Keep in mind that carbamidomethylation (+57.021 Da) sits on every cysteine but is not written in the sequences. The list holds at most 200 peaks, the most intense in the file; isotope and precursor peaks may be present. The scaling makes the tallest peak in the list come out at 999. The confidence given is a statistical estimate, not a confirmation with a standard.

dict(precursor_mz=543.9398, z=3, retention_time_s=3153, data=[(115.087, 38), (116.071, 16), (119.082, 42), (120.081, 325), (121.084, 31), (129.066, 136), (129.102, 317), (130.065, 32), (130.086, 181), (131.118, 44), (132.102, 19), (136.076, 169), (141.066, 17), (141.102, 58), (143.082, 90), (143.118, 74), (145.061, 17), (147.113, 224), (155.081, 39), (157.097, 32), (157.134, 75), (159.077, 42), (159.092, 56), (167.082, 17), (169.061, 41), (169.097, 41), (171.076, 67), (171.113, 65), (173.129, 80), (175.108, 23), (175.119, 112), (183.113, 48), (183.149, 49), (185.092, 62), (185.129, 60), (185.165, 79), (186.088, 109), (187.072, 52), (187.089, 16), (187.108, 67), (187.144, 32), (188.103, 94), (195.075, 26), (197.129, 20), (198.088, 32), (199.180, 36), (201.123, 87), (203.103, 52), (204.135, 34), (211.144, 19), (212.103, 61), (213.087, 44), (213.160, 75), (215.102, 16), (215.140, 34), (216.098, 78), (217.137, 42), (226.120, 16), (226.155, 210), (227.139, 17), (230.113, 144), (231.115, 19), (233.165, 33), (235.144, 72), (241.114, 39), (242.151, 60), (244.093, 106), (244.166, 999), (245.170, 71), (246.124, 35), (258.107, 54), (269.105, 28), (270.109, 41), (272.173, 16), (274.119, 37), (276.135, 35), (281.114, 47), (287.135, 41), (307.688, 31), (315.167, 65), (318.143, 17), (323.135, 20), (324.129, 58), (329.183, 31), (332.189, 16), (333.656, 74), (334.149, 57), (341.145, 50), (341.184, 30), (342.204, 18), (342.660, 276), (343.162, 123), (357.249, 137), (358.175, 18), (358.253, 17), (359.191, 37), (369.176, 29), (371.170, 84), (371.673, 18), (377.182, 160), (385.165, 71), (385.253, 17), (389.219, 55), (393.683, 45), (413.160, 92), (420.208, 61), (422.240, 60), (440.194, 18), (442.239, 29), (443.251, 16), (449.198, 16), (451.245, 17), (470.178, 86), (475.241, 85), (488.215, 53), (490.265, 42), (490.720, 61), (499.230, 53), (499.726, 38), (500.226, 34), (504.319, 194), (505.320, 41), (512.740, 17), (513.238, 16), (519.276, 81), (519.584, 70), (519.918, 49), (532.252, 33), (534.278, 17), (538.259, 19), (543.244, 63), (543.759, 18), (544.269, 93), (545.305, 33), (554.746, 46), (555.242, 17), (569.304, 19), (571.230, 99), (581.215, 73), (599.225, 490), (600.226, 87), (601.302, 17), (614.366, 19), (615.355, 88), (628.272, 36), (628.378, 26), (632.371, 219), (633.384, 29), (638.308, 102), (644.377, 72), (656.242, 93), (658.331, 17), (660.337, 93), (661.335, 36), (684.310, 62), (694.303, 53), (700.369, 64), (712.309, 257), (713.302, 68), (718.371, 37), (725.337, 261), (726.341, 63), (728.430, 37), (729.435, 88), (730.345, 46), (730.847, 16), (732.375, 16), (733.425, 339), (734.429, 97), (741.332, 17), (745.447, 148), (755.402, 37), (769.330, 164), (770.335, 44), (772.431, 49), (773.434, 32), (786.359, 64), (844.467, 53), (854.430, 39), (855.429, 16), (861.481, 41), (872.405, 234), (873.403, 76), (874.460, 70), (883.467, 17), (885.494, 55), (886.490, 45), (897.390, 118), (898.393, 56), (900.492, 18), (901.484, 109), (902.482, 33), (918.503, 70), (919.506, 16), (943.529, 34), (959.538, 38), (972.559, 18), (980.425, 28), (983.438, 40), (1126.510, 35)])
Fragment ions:
y2: 244.166
b6: 599.225
y6: 733.425
Imm-F: 120.081
y1-H2O: 129.102
b7: 712.309
y1: 147.113
y5: 632.371
y2-H2O: 226.155
y4: 504.319
y1-NH3: 130.086
b8: 769.330
int TQF: 377.182
int QT: 230.113
y3: 357.249
b9: 897.390
int GQ: 186.088
y8-NH3: 901.484
a6: 571.230
y6 iso1: 734.429
b4: 413.160
y5-NH3: 615.355
b6 iso1: 600.226
b5: 470.178
int IG-CO: 143.118
b6-H2O: 581.215
b8^2+: 385.165
y2 iso1: 245.170
y8: 918.503
int IG: 171.113
a7: 684.310
b10-H2O^2+: 490.720
int QT-H2O: 212.103
y7-H2O^2+: 422.240
int HGE: 324.129
b9 iso1: 898.393
int QFL: 389.219
b7-H2O: 694.303
int GE: 187.072
int LP-CO: 183.149
b11-H2O^2+: 554.746
b8 iso1: 770.335
int GE-CO: 159.077
int TQFL: 490.265
int GQT: 287.135
y4 iso1: 505.320
y7: 861.481
int GE-H2O: 169.061
int QF: 276.135
y8-NH3 iso1: 902.482
Imm-F iso1: 121.084
b10-H2O: 980.425
int MH: 269.105
int LP: 211.144
int QT iso1: 231.115
b9-H2O^2+: 440.194
int QTQ: 358.175
y8-H2O: 900.492
b2: 145.061
y3 iso1: 358.253
y8-NH3^2+: 451.245
a8: 741.332
y2-NH3: 227.139
int GQ iso1: 187.089
y8 iso1: 919.506
b9^2+: 449.198
Match: GSMHGEIGQTQFLPK
Certainty: 99%
Other possibilities: none close
Modifications: none
Formula: C71H112N20O22S
Theoretical neutral mass: 1628.7981 Da
Mass error: -0.3 ppm
Cleavages seen: 12 of 14
Observed mass: 1628.798 Da
Order not fixed by the main ion series: G1-S2, M3-H4
Apparently also in the isolation window: GADVLIVSADK (2+), giving b2 129.066, b3 244.093, b4 343.162, y4 420.208, y5 519.276, y7 745.447, y9 959.538

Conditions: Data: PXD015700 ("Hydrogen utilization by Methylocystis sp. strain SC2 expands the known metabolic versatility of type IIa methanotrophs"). The sample originates from Methylocystis hydrogenophila. Sample details: strain: SC2; material: cells. Digestion enzyme: trypsin. Source instrument: Q Exactive.